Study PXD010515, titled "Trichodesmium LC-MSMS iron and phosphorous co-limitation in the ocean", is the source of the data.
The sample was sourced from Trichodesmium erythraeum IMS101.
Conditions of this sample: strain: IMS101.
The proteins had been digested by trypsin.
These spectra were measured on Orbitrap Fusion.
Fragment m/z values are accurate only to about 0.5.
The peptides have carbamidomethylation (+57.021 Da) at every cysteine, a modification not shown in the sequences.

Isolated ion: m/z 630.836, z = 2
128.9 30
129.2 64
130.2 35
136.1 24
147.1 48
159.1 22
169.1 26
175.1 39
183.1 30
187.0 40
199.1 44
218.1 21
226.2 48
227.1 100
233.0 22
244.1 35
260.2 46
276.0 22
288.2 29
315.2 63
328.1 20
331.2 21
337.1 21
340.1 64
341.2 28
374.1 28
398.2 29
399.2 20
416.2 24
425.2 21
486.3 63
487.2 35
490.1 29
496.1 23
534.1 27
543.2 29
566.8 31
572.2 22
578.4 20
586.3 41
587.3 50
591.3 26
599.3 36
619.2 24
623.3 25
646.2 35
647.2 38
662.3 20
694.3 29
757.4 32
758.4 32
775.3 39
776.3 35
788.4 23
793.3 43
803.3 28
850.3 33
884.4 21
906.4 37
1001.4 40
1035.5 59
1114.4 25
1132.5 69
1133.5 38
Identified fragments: 1132.5 [y9], 486.3 [y4], 1035.5 [y8], 147.1 [y1], 226.2 [b2], 260.2 [y2], 793.3 [y6], 1001.4 [b8], 775.3 [b6], 1133.5 [y9 13C], 906.4 [y7], 646.2 [y5], 757.4 [b6-H2O], 566.8 [y9²⁺], 337.1 [b3-H2O]
Suggested sequence: KPELFCPELK [near certain]
Formula: C58H93N13O16S
Intensity explained: 29%
Cleavages seen: 8 of 9
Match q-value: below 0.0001
From protein: Protein translocase subunit SecD (secD, Q10UU4)
Residues: 452-461
Organism: Trichodesmium erythraeum
Observed mass: 1259.657 Da